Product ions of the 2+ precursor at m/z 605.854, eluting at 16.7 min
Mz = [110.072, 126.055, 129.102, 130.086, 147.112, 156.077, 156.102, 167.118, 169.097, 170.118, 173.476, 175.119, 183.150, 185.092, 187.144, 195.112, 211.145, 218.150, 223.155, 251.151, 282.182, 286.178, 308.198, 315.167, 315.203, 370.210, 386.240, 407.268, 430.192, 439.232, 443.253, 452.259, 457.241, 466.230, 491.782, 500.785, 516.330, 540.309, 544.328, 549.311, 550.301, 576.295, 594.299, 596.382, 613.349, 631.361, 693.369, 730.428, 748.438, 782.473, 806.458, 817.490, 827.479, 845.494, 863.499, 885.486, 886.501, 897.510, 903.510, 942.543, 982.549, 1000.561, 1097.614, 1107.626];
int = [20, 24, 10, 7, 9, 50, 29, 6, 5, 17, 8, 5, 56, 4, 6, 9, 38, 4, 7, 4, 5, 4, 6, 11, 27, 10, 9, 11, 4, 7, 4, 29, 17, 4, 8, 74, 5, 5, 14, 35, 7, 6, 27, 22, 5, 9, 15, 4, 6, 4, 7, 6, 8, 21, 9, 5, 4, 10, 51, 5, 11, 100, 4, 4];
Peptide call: IPPPLVHSK(hib)H (confidence 0.90)
Mods: hydroxyisobutyrylation on K9 | Molecular formula: C57H91N15O14 | Intensity explained: 66% | Protein: Creatine kinase U-type, mitochondrial (Ckmt1, P30275) | Species: Mus musculus | Observed mass: 1209.693 Da
Annotation: 1000.56: y8, 500.79: y8^2, 183.15: a2, 903.51: y7, 156.08: y1, 211.15: b2, 549.31: y9^2, 452.26: y7^2, 594.30: y4, 110.07: H immonium, 457.24: y3, 693.37: y5, 544.33: PPLVH internal, 982.55: y8-H2O, 407.27: PPLV internal, 370.21: y2, 631.36: PPLVHS internal, 195.11: PP internal, 491.78: y8-H2O^2, 439.23: y3-H2O, 806.46: y6, 308.20: b3, 167.12: PP-CO internal, 576.30: y4-H2O, 748.44: PLVHSK(hib) internal, 540.31: y9-H2O^2, 443.25: y7-H2O^2, 1097.61: y9

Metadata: The specimen is from Mus musculus. Cleaved with trypsin. Instrument and fragmentation method: Q Exactive Plus, HCD.